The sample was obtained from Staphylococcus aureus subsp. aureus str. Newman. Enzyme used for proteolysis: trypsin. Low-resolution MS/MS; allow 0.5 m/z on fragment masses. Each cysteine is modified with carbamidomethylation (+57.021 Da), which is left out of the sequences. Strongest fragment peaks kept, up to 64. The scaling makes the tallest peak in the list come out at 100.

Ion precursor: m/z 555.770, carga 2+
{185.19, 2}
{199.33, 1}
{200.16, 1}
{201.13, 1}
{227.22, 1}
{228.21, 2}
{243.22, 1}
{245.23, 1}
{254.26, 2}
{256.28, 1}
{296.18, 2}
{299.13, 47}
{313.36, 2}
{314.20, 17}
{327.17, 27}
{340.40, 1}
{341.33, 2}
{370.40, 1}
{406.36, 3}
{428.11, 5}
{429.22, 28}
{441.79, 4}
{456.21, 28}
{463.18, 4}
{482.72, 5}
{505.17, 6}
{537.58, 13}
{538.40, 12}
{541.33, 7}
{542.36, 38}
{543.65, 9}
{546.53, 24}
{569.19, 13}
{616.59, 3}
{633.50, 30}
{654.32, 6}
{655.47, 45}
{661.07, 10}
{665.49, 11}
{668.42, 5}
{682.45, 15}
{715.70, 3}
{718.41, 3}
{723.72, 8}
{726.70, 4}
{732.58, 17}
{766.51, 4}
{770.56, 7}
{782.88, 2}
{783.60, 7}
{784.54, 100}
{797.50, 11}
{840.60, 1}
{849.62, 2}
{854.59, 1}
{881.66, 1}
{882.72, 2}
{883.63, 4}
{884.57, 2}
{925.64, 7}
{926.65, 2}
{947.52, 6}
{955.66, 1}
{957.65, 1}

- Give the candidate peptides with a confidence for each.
  YYELIDER(+10) [99%]

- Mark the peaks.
  185.19 = y1, 314.20 = y2, 429.22 = y3, 542.36 = y4, 655.47 = y5, 784.54 = y6, 947.52 = y7, 327.17 = b2, 456.21 = b3, 569.19 = b4, 682.45 = b5, 797.50 = b6, 766.51 = y6-H2O, 299.13 = a2, 541.33 = a4, 654.32 = a5

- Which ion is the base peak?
  m/z 784.54 corresponds to y6, i.e. the last 6 residues (ELIDER), charge 1+.